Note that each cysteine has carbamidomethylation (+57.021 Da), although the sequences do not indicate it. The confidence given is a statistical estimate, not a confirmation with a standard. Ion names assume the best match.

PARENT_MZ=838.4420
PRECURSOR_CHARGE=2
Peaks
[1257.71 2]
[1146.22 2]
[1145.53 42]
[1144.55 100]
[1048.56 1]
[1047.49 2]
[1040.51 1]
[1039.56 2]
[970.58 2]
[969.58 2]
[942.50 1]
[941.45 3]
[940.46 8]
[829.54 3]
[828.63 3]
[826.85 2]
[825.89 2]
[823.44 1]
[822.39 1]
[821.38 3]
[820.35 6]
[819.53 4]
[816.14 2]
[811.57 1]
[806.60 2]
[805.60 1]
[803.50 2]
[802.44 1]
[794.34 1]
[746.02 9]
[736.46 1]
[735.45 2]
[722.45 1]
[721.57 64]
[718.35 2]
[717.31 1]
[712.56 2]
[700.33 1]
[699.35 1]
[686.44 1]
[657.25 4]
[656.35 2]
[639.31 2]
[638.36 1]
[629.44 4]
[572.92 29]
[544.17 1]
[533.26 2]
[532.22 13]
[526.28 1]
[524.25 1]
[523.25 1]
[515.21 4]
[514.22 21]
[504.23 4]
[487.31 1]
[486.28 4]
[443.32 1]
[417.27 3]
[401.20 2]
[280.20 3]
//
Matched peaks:
1144.55  y10
572.92  y10²⁺
721.57  y13²⁺ +PSI
532.22  b5
712.56  y13-H2O²⁺
514.22  b5-H2O
504.23  a5
940.46  a9
829.54  prec-H2O²⁺
515.21  b5-H2O isotope
533.26  b5 isotope
1145.53  y10 isotope
Matches:
- YAPSIPPQNFTALTR	90%
PTMs: none
Calculated mass: 1674.8730 Da
Precursor error: -2.1 ppm
Matched intensity: 75%
Bonds covered: 2 of 14
Protein match: Malate dehydrogenase (CGI_10015642, K1PU26)
Location: 141-155
Order taken from the database: Y1-A2, P3-I5, P6-R15

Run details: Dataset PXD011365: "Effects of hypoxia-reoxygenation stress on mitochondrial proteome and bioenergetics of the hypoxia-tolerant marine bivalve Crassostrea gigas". Species: Magallana gigas. Proteins were subjected to digestion with trypsin. Fragment masses are of low resolution, good to about 0.5 m/z.